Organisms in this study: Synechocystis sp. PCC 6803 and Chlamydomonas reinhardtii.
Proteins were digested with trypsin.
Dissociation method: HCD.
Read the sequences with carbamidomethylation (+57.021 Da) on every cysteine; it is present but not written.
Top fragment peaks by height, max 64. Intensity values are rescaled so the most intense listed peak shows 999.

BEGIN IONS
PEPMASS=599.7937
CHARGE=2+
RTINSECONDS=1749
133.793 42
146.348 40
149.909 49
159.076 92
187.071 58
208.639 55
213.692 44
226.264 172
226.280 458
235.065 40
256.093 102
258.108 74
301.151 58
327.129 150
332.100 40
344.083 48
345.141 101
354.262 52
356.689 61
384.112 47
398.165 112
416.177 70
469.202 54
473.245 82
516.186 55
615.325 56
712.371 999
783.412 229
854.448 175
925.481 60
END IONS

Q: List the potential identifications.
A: DASAAAPAAPSGGR
Certainty: confident, 99%

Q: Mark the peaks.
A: a2 (159.076) | b2 (187.071) | b3-H2O (256.093) | int(ASAA) (301.151) | b4-H2O (327.129) | b4 (345.141) | y8(2+) (356.689) | b5-H2O (398.165) | b5 (416.177) | b6-H2O (469.202) | y5 (473.245) | y7 (615.325) | y8 (712.371) | y9 (783.412) | y10 (854.448) | y11 (925.481)

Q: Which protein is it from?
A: TROVE domain-containing protein (CHLRE_17g726850v5, A0A2K3CQP7, Chlamydomonas reinhardtii), residues 183 to 196; the same sequence is also encoded elsewhere (other genes: 1).